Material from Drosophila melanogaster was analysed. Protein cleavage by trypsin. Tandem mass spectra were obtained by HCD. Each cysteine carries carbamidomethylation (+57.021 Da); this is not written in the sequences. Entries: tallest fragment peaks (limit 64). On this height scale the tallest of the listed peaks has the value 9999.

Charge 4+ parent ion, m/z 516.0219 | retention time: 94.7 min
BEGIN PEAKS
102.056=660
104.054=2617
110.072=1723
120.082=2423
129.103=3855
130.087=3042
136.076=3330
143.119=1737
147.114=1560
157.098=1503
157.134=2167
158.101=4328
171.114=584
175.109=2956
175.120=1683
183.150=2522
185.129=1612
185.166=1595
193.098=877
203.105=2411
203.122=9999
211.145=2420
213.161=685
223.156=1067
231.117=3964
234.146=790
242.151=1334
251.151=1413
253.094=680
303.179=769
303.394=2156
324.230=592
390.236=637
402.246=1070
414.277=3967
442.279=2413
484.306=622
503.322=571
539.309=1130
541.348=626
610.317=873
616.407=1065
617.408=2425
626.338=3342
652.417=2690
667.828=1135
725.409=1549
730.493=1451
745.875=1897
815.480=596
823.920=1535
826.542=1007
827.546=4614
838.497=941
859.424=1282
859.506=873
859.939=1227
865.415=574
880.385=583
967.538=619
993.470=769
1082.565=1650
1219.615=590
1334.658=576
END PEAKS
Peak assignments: [(175.120, "y1"), (303.179, "y2"), (402.246, "y3"), (539.309, "y4"), (626.338, "y5"), (725.409, "y6"), (838.497, "y7"), (967.538, "y8"), (1082.565, "y9"), (1219.615, "y10"), (610.317, "y10++"), (1334.658, "y11"), (667.828, "y11++"), (745.875, "y13++"), (823.920, "y15++"), (231.117, "b2"), (203.122, "a2"), (242.151, "internal-IAG"), (102.056, "E immonium"), (104.054, "M immonium"), (110.072, "H immonium")]
Possible sequences:
#1 MVIAGVGVDHDELVSHVQR, probability 99%
Mods: none
Formula: C88H145N27O28S
Protein: Mitochondrial-processing peptidase subunit alpha (Mppa, Q7K3W2)
Neutral mass: 2060.058 Da
Residues the ladder does not order: M1-V2, I3-A4, G5-V6, G7-V8
Apparently also in the isolation window: TTPLLIGSVK [z=2] - y1 147.114, b2 203.105, y4 390.236, y5 503.322, y6 616.407, y8 826.542